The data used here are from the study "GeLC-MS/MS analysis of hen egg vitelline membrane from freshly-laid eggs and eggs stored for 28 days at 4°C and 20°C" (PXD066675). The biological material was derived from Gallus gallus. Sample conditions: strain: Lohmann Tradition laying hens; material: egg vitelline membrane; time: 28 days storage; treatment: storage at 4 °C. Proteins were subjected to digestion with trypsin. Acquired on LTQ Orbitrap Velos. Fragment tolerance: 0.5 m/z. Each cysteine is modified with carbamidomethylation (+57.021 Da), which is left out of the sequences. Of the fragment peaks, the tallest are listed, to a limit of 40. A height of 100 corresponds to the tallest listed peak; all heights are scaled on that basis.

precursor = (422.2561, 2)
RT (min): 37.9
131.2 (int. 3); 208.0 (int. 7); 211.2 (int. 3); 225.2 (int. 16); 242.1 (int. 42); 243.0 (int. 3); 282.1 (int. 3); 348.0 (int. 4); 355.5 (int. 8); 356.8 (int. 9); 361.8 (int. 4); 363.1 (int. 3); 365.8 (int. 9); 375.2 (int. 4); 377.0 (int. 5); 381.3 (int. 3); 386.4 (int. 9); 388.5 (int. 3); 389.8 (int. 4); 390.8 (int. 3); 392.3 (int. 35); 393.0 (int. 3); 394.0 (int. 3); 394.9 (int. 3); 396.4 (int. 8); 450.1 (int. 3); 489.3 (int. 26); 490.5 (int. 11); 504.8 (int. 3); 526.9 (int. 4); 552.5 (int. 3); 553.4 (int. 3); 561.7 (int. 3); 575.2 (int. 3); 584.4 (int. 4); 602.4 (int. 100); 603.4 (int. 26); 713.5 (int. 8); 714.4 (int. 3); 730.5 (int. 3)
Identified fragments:
ion	m/z
y(3) +TVR	375.2
y(4) +N	489.3
y(5) +L	602.4
b(2) +QI	242.1
y(5)-H2O	584.4
b(2)-NH3	225.2
b(5)-NH3	553.4
y(4) iso1	490.5
y(5) iso1	603.4
Likeliest peptide: QILNTVR [tentative, 50%]; alternatively IQLNTVR [doubtful, 15%]; alternatively another sequence or form [doubtful, 35%]
Measured neutral mass: 842.498 Da